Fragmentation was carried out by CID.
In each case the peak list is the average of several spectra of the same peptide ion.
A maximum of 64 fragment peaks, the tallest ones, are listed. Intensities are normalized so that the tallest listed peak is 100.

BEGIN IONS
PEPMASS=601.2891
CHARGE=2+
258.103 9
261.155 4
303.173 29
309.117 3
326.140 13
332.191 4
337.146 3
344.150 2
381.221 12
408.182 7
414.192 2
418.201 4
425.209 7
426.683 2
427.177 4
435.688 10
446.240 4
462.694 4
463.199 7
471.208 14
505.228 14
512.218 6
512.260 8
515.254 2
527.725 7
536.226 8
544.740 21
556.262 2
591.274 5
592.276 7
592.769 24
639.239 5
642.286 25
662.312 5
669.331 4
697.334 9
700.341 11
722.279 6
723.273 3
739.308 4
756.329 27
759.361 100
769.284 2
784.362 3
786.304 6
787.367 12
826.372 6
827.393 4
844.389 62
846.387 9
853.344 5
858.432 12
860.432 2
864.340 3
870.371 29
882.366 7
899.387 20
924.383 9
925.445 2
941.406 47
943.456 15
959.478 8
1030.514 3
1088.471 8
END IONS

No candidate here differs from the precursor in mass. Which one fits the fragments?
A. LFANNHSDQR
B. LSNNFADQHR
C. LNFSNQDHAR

A.

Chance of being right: 99%
Annotated peaks: 303.173 -> y2, 418.201 -> y3, 505.228 -> y4, 642.286 -> y5, 756.329 -> y6, 870.371 -> y7, 435.688 -> y7 2+, 941.406 -> y8, 471.208 -> y8 2+, 1088.471 -> y9, 544.740 -> y9 2+, 261.155 -> b2, 332.191 -> b3, 446.240 -> b4, 697.334 -> b6, 784.362 -> b7, 899.387 -> b8, 739.308 -> y6-NH3, 853.344 -> y7-NH3, 426.683 -> y7-H2O 2+, 427.177 -> y7-NH3 2+, 924.383 -> y8-NH3, 462.694 -> y8-NH3 2+, 536.226 -> y9-NH3 2+, 882.366 -> b8-NH3, 669.331 -> a6, 592.276 -> p-H2O 2+, 592.769 -> p-NH3 2+